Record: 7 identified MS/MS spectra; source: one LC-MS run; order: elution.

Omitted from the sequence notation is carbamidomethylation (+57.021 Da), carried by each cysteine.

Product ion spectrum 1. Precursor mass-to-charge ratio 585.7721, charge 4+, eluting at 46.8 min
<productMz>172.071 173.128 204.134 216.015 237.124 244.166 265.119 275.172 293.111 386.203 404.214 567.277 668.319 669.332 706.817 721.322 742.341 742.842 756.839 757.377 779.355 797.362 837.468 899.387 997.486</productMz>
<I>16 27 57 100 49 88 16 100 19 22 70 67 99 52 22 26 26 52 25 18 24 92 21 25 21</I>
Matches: {"HKM(+15.99)TPILCCGESLETYEAGK": "fairly confident"}
Modifications: oxidation on M3; Error: -0.1 ppm; Stretches of unproven order: H1-L7, C9-L13, G19-K20
Peaks accounted for: y3 at 275.172 | y6 at 668.319 | y7 at 797.362 | y4 at 404.214 | y5 at 567.277 | y2 at 204.134 | internal-TY-CO at 237.124 | y7-H2O at 779.355 | y4-H2O at 386.203 | b12-H2O²⁺ at 706.817 | b8 at 997.486 | b7 at 837.468 | internal-YE at 293.111 | internal-TY at 265.119

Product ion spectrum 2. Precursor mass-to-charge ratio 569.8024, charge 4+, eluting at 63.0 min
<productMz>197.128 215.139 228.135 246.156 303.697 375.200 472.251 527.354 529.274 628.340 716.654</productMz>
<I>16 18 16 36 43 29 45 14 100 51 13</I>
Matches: {"EIVQYATDKKIDMIVGPEAR": "fairly confident"}
Modifications: none; Error: -3.4 ppm; Stretches of unproven order: E1-I14, A19-R20
Peaks accounted for: y5 at 529.274 | y6 at 628.340 | y4 at 472.251 | y2 at 246.156 | y3 at 375.200 | a2 at 215.139 | internal-VQ at 228.135

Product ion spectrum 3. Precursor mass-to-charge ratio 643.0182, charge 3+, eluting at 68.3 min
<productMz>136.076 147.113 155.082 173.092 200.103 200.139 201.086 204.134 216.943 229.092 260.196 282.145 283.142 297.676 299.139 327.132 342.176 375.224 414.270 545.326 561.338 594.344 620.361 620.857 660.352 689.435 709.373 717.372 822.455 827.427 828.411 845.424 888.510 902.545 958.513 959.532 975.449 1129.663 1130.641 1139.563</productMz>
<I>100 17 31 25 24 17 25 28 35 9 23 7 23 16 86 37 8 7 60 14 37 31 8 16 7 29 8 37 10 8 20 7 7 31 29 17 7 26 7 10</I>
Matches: {"GAAENNLQNINVKFPLGK": "confident"}
Modifications: none; Error: +0.2 ppm; Stretches of unproven order: G1-A3, E4-Q8, N9-I10, N11-V12, P15-L16
Peaks accounted for: y4 at 414.270 | y5 at 561.338 | y8 at 902.545 | y6 at 689.435 | y2 at 204.134 | y10 at 1129.663 | b3 at 200.103 | y1 at 147.113 | y11-NH3²⁺ at 620.857 | internal-NNL at 342.176

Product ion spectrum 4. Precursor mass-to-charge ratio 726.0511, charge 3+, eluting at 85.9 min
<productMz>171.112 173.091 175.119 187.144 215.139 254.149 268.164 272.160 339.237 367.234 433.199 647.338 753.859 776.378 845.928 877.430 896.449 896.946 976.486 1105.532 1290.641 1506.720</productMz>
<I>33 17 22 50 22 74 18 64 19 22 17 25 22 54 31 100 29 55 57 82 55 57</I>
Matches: {"GLTITAITDGKEVTETLEER": "confident"}
Modifications: none; Error: +2.0 ppm; Stretches of unproven order: G1-L2, A6-I7, T8-D9, G10-K11, T16-L17
Peaks accounted for: y7 at 877.430 | y9 at 1105.532 | b3-H2O at 254.149 | b3 at 272.160 | y13 at 1506.720 | y8 at 976.486 | y16²⁺+i at 896.946 | y11 at 1290.641 | y6 at 776.378 | internal-LT-CO at 187.144 | b2 at 171.112 | y15²⁺ at 845.928 | y16²⁺ at 896.449 | y5 at 647.338 | y1 at 175.119 | internal-LT at 215.139 | y13²⁺ at 753.859 | b4-H2O at 367.234 | y3 at 433.199 | internal-TA at 173.091

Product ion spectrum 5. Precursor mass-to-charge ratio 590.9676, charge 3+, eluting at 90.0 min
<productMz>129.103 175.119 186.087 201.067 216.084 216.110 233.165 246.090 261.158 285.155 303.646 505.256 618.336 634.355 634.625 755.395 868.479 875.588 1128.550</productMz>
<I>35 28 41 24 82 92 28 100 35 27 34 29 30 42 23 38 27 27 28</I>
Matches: {"MNIGQVMELHLGMAAR": "fairly confident"}
Modifications: none; Error: +4.0 ppm; Stretches of unproven order: M1-N2, I3-V6, M7-E8, G12-A15
Peaks accounted for: b2 at 246.090 | y4-NH3²⁺ at 216.110 | internal-GQ at 186.087 | y7 at 755.395 | y6 at 618.336 | y5 at 505.256 | y1 at 175.119 | y10 at 1128.550 | internal-NIG at 285.155 | y8 at 868.479

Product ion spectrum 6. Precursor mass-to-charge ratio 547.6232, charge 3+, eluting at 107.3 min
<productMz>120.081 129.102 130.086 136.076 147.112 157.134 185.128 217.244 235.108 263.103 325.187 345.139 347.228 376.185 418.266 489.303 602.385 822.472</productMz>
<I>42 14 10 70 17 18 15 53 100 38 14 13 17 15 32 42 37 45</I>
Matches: {"DFLATGDVGYLAASIK": "confident"}
Modifications: none; Error: +1.2 ppm; Stretches of unproven order: D1-F2, A4-V8, G9-Y10, S14-I15
Peaks accounted for: a2 at 235.108 | imm. Y at 136.076 | y8 at 822.472 | y5 at 489.303 | imm. F at 120.081 | b2 at 263.103 | y6 at 602.385 | y4 at 418.266 | internal-LA-CO at 157.134 | y3 at 347.228 | y1 at 147.112 | b3 at 376.185 | internal-LA at 185.128 | y1-H2O at 129.102 | internal-ATGD at 345.139 | y1-NH3 at 130.086

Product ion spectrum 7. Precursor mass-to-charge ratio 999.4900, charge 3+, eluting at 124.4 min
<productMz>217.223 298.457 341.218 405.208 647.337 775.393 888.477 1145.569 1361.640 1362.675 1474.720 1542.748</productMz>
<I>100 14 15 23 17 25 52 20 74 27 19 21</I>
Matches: {"QPEFTQVDLETSFLSEQEIQEITER": "fairly confident"}
Modifications: none; Error: +6.1 ppm; Stretches of unproven order: Q1-F13, S15-E16, Q17-E18, E21-I22, T23-R25
Peaks accounted for: y11 at 1361.640 | y7 at 888.477 | y6 at 775.393 | y3 at 405.208 | y9 at 1145.569 | y12 at 1474.720 | y5 at 647.337

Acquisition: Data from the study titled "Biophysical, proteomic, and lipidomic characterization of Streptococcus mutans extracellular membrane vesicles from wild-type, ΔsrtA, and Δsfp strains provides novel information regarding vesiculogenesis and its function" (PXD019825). The sample comes from Streptococcus mutans serotype C. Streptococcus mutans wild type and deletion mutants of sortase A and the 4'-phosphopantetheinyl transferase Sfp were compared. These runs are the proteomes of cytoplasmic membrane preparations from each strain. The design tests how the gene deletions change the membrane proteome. Bligh and Dyer protein extraction, trypsin/Lys-C digestion, nanoLC on C18 with a 260 min gradient, Q Exactive HF Orbitrap, label-free, data-dependent acquisition. Conditions of this sample: material: cytoplasmic membrane; medium: Terleckyj defined medium; genotype: sfp deletion. Digested with trypsin. The mass spectrometer used for acquisition was Q Exactive HF.